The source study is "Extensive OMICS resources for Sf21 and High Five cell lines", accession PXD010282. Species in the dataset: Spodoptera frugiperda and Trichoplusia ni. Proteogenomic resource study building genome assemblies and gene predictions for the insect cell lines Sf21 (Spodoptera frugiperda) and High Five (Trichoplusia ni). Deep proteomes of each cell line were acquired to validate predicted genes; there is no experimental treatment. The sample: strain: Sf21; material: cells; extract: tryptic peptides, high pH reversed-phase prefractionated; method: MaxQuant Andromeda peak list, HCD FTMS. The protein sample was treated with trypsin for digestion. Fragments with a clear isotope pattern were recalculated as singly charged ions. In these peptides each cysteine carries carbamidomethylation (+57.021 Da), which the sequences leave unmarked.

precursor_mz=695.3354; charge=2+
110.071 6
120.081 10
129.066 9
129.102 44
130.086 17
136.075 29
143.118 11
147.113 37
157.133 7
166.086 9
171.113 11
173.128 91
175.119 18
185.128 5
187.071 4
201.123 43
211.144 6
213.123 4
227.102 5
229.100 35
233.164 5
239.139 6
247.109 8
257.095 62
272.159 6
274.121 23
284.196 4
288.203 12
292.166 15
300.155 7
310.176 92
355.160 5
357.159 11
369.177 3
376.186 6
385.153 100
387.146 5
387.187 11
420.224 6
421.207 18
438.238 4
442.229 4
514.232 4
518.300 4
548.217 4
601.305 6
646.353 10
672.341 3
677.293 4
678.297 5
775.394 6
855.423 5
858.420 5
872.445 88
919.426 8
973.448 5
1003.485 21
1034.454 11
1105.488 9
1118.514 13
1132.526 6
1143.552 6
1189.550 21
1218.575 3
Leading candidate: SIADMPEQTELR
Conf.: 0.99
PTMs: none
Formula: C57H96N16O22S
Theoretical neutral mass: 1388.6606 Da
Matched intensity: 34%
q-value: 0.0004
Peak annotations: y1 175.119, y2 288.203, y5 646.353, y6 775.394, y7 872.445, y8 1003.485, y9 1118.514, y10 1189.550, b2 201.123, b3 272.159, b4 387.187, y7-NH3 855.423, b4-H2O 369.177, a2 173.128, int IAD 300.155, int PEQ 355.160